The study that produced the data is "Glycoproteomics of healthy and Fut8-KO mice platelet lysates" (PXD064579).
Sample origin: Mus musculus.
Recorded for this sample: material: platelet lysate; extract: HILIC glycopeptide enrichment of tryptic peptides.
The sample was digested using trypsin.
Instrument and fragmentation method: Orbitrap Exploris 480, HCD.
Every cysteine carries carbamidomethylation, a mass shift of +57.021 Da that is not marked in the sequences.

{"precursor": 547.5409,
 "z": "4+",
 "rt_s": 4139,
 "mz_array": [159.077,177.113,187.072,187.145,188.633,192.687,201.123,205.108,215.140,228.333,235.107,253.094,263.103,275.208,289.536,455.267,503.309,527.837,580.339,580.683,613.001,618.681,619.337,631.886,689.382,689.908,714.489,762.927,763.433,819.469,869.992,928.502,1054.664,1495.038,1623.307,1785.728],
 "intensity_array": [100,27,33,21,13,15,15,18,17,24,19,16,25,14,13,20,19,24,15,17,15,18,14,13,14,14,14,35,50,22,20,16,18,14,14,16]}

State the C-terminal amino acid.
K, that is, lysine.

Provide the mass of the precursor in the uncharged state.
2186.134 Da, calculated as (m/z − 1.00728) × 4.

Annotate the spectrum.
275.21 [y2 +KK]; 714.49 [y6]; 1054.66 [y9 +PDK]; 527.84 [y9(2+)]; 631.89 [y11(2+) +HA]; 689.38 [y12(2+) +D]; 762.93 [y13(2+) +F]; 819.47 [y14(2+) +L]; 869.99 [y15(2+) +T]; 580.34 [y15(3+)]; 618.68 [y16(3+) +D]; 187.07 [b2 +DA]; 159.08 [a2]; 187.15 [int TL-CO]; 215.14 [int TL]; 235.11 [int FD-CO]; 253.09 [int DH]; 263.10 [int FD]; 763.43 [y13(2+) iso1]

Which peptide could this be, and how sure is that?
DAFDTLFDHAPDKLNLVKK (0.99)

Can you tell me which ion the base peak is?
The peak at m/z 159.077 is assigned to a2, which represents the first 2 residues (DA), charge 1+, minus CO.

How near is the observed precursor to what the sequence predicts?
The theoretical value, m/z 547.5416, yields a relative error of -1.2 ppm.

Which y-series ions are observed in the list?
y2, y6, y9, y11, y12, y13, y14, y15 and y16.